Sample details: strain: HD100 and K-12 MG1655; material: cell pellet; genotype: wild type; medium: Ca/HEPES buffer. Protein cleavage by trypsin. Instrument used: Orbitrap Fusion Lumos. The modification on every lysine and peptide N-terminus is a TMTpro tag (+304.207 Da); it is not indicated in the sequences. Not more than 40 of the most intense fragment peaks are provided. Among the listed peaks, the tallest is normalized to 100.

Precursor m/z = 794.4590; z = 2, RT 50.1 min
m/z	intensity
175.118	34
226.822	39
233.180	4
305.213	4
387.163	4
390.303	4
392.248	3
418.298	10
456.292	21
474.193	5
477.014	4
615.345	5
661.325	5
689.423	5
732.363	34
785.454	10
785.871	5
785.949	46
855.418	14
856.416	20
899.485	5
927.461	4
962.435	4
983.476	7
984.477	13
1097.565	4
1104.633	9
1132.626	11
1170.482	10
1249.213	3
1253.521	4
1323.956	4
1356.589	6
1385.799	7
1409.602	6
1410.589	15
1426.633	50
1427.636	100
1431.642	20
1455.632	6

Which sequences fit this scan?
IRDSINEPALR
Estimated confidence: confident

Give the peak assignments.
785.949 parent-NH3++
175.118 y1
456.292 y4
1132.626 b7
418.298 b1
785.454 parent-H2O++
1104.633 a7
689.423 b3
615.345 b8++
899.485 y8
390.303 a1
305.213 intact tag

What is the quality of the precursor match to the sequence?
The expected m/z is 794.4605, making the error -1.9 ppm.

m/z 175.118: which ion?
What appears at m/z 175.118 is y1, namely the last residue (R), charge 1+.

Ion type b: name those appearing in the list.
b1, b3, b7 and b8.